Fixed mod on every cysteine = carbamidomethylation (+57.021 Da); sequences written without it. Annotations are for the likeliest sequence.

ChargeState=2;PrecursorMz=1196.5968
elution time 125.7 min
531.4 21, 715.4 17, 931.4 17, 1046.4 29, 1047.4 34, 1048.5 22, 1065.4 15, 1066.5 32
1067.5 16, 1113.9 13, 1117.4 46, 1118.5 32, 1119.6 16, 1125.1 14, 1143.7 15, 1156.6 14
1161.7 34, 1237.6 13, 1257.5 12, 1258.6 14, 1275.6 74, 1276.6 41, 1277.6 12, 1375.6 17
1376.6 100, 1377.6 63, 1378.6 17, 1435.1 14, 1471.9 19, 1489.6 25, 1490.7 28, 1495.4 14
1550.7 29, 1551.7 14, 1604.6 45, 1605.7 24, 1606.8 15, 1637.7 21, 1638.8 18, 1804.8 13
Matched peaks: 531.4: y4+; 715.4: y6+; 931.4: y8+; 1046.4: y9+; 1117.4: y10+ or b11+; 1257.5: b13-H2O+ or y12-H2O+; 1258.6: y12-NH3+; 1275.6: y12+; 1276.6: y12+ iso1; 1376.6: y13+; 1377.6: y13+ iso1; 1489.6: y14+; 1490.7: y14+ iso1; 1604.6: y15+; 1605.7: y15+ iso1; 1804.8: y17+
Possible identities:
  GSLLGCSIDITSAADSEAITFQK[Label:13C(6)15N(2)] (99%)
Elemental formula: C95[13C]6H166N24[15N]2O38S
Monoisotopic mass: 2391.1719 Da
Precursor mass error: +3.0 ppm
Bonds covered: 9 of 22
Source protein: Calpain-2 catalytic subunit (CAPN2, P17655)
Measured neutral mass: 2391.179 Da
Order taken from the database: G1-C6, S7-I8, S12-A14, S16-E17, A18-I19, T20-K23

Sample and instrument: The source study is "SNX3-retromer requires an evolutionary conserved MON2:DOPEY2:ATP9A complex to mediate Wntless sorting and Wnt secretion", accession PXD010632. Taxon: Homo sapiens. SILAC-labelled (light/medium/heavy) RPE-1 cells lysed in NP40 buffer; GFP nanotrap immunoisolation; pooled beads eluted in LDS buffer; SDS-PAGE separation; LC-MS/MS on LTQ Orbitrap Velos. Sample details: strain: RPE-1; material: cell lysate; extract: GFP nanotrap immunoprecipitation; silac channels: GFP (light), GFP-SNX3 (medium), GFP-SNX12 (heavy). The protease used was trypsin. Instrument: LTQ Orbitrap Velos (fragmentation by CID). Expect fragment mass errors of up to 0.5 m/z.